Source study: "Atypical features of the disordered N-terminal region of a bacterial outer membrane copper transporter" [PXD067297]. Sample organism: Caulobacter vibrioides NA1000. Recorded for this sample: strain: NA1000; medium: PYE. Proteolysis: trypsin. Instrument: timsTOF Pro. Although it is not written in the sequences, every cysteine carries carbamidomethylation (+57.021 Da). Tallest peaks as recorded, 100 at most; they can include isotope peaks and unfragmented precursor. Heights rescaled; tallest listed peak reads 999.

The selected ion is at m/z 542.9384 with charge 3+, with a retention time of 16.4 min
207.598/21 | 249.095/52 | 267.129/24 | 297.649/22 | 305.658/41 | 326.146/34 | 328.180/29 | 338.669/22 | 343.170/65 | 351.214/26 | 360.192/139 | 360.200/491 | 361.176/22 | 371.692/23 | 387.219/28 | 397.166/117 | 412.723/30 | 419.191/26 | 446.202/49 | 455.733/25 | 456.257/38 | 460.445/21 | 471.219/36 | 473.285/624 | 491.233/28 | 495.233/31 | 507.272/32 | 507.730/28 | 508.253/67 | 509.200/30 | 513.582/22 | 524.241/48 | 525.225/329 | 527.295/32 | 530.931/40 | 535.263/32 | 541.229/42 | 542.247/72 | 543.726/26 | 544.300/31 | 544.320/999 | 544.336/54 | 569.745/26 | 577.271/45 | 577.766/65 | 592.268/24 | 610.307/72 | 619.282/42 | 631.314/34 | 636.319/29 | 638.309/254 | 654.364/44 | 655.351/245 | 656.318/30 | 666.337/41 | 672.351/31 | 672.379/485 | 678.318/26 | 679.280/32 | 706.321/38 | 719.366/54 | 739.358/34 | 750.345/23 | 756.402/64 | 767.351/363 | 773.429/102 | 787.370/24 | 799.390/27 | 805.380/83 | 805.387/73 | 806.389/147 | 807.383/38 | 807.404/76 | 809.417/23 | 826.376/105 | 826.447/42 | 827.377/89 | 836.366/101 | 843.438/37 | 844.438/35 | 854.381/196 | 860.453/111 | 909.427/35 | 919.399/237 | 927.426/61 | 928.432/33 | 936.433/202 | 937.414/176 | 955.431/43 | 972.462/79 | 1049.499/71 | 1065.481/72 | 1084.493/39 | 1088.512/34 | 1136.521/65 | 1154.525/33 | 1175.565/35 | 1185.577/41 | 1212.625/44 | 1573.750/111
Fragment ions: 328.180: y(6)-NH3^2 | 343.170: y(3)-NH3 | 360.200: y(3) | 387.219: y(7)^2 | 397.166: b(3) | 456.257: y(4)-NH3 | 473.285: y(4) | 507.272: QHQI internal | 508.253: HQIE internal | 525.225: b(4) | 527.295: y(5)-NH3 | 577.766: b(10)^2 | 638.309: b(5) | 655.351: y(6)-NH3 | 672.379: y(6) | 739.358: a(6) | 756.402: y(7)-NH3 | 767.351: b(6) | 773.429: y(7) | 836.366: b(7)-H2O | 843.438: y(8)-NH3 | 844.438: y(8)-NH3 isotope | 854.381: b(7) | 860.453: y(8) | 937.414: b(8)-H2O | 955.431: b(8) | 1065.481: b(9)-H2O | 1136.521: b(10)-H2O | 1154.525: b(10) | 1212.625: y(11)-H2O
Suggested sequence: MQHQIESTQAIGQR
ID confidence: almost certain, 99%
Mass error: -0.6 ppm
Intensity explained: 50%
Bond coverage: 8 of 13
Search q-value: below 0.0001
Protein: Intermediate filament-like cell shape determinant creS (creS, A0A0H3CD98)
Protein positions: 28-41
Taxon: Caulobacter vibrioides
Neutral mass: 1625.793 Da
Order not shown by the fragments: M1-H3, Q9-A10, G12-R14